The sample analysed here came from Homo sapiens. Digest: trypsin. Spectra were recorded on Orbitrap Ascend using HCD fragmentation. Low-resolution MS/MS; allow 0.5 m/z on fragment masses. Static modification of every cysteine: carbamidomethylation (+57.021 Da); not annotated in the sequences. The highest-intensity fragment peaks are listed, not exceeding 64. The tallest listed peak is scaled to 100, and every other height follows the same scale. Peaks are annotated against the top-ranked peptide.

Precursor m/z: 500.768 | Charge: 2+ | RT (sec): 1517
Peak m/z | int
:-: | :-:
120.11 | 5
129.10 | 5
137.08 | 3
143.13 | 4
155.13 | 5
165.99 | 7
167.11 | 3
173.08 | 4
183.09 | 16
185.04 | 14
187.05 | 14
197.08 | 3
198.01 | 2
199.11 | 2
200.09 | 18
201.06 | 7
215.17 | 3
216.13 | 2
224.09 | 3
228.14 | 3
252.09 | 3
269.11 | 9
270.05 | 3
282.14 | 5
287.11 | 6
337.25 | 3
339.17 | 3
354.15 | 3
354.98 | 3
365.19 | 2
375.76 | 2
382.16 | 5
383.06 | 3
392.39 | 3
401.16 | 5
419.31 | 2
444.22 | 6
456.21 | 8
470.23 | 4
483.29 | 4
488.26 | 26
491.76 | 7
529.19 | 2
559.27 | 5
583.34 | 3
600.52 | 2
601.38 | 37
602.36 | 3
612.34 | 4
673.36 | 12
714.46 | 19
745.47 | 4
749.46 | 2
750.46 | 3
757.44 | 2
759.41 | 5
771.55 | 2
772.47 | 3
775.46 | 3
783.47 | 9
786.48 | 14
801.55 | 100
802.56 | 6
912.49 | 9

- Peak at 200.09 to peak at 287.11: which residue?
  A gap of 87.02 fits serine (S), residue mass 87.03.

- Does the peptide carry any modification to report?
  Yes. What should be reported: a heavy SILAC label on R9.

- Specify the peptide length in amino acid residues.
  Number of residues: 9.

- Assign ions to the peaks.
  y1 +R[+10.0083] 185.04, y4 +STD 488.26, y5 +L 601.38, y6 +L 714.46, y7 +S 801.55, b2 +AQ 200.09, b3 +S 287.11, y2-H2O 282.14, y4-H2O 470.23, y7-H2O 783.47, y8-NH3 912.49, b2-NH3 183.09, b3-H2O 269.11, b4-H2O 382.16, a7 673.36, y5+i 602.36, y7+i 802.56

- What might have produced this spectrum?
  * AQSLLSTDR[+10.0083]: 0.99

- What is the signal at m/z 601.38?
  For m/z 601.38, the assignment is y5: the last 5 residues (LSTDR), charge 1+.

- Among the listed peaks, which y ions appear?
  y1, y4, y5, y6 and y7.

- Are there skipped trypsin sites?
  Count: 0.